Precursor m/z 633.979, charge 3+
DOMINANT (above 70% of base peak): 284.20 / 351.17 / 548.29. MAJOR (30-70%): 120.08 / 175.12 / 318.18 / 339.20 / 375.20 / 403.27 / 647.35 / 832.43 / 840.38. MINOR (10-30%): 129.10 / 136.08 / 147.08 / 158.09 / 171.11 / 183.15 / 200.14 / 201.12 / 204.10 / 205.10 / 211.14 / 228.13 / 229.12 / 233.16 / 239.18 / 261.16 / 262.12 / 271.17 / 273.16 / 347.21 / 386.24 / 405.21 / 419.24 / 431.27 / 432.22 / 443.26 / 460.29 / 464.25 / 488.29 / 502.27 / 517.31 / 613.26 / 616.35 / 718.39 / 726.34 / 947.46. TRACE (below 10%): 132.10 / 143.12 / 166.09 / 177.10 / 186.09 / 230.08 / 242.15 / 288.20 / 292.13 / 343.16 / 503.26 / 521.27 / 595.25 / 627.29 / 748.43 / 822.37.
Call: SGTHTEINLDNAVEMIR (confidence 0.99)
PTMs: none
Molecular formula: C78H130N24O29S
Theoretical neutral mass: 1898.9156 Da
Explained intensity: 29%
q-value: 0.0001
Source protein: NAD(P) transhydrogenase, mitochondrial (Nnt, Q61941)
Residues: 906-922
Protein's organism: Mus musculus
Neutral mass: 1898.915 Da
Order not fixed by the main ion series: S1-E6
Ions assigned:
mz,ion
158.09,y1-NH3
175.12,y1
271.17,y2-NH3
288.20,y2
343.16,int(NLD)
419.24,y3
548.29,y4
595.25,b6-H2O
613.26,b6
627.29,b12++
647.35,y5
718.39,y6
726.34,b7
822.37,b8-H2O
832.43,y7
840.38,b8
947.46,y8

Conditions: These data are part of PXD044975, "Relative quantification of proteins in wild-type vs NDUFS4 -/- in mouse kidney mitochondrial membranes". The sample was sourced from Mus musculus. Sample conditions: material: kidney mitochondrial membranes; genotype: Ndufs4 knockout (-/-); health: Leigh syndrome model; time: age 4-5 weeks. Protein cleavage by trypsin. Fragmentation was carried out by HCD, with Q Exactive HF as the instrument.